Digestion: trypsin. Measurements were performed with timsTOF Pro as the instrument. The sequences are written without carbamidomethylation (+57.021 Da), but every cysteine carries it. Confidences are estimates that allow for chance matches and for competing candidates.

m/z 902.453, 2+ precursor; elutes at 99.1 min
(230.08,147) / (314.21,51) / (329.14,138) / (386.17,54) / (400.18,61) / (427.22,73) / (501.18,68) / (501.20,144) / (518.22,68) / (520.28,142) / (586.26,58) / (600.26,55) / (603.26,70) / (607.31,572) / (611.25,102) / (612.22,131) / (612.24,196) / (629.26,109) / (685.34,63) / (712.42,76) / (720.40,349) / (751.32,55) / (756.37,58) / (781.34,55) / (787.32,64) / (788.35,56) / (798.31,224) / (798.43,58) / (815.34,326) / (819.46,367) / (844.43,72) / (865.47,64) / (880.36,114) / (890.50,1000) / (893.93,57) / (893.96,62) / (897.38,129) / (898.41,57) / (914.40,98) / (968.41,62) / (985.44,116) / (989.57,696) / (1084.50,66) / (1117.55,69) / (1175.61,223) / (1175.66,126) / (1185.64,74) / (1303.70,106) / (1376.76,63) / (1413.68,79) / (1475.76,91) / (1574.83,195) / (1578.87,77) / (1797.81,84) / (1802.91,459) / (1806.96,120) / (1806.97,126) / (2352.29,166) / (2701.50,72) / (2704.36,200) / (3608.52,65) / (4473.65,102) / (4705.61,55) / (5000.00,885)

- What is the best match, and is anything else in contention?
  DNVGDQWVAVISEIMK, secure

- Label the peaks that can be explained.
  [(230.08, "b2"), (329.14, "b3"), (386.17, "b4"), (400.18, "int(VGDQ)"), (501.20, "b5"), (520.28, "y4"), (607.31, "y5"), (611.25, "b6-H2O"), (612.22, "b6-NH3"), (629.26, "b6"), (720.40, "y6"), (798.31, "b7-NH3"), (815.34, "b7"), (819.46, "y7"), (890.50, "y8"), (893.93, "precursor-NH3++"), (897.38, "b8-NH3"), (914.40, "b8"), (968.41, "b9-NH3"), (985.44, "b9"), (989.57, "y9"), (1084.50, "b10"), (1175.66, "y10"), (1303.70, "y11"), (1413.68, "b13"), (1475.76, "y13"), (1574.83, "y14")]

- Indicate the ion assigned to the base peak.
  It is y8 at m/z 890.50: the last 8 residues (AVISEIMK), charge 1+.